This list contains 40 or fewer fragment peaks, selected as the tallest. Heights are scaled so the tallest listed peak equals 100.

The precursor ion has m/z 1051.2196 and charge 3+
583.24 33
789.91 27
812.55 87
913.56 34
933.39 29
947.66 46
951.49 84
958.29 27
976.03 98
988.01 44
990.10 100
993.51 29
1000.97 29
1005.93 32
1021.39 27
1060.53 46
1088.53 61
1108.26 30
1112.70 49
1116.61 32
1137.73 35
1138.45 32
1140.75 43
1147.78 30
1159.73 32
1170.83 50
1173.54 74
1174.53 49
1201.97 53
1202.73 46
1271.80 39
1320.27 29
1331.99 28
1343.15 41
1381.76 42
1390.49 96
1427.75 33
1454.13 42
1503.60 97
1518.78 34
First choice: DGSIPLPAEILAGGC[Carbamidomethyl]AGGS[Formyl]QVIFTNPLEIVK
Posterior probability: 35%
Competing matches: something else, 65%
Precursor neutral mass: 3150.637 Da
Annotated peaks: b6 (583.24); y7 (812.55); y8 (913.56); y19++ (988.01); b21++ (990.10); b10 (993.51); y9 (1060.53); b24++ (1170.83); y10 (1173.54); y10 isotope (1174.53); y27++ (1390.49); b29++ (1454.13); b30++ (1503.60); y30++ (1518.78)

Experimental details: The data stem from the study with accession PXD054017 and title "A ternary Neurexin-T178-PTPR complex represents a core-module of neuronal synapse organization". The study's record names Mus musculus and Rattus norvegicus. Conditions of this sample: material: brain membrane fraction; treatment: affinity purification with anti-NRX3; method: Orbitrap Elite, CID top10. Enzyme used for proteolysis: trypsin. Fragment masses are of low resolution, good to about 0.5 m/z.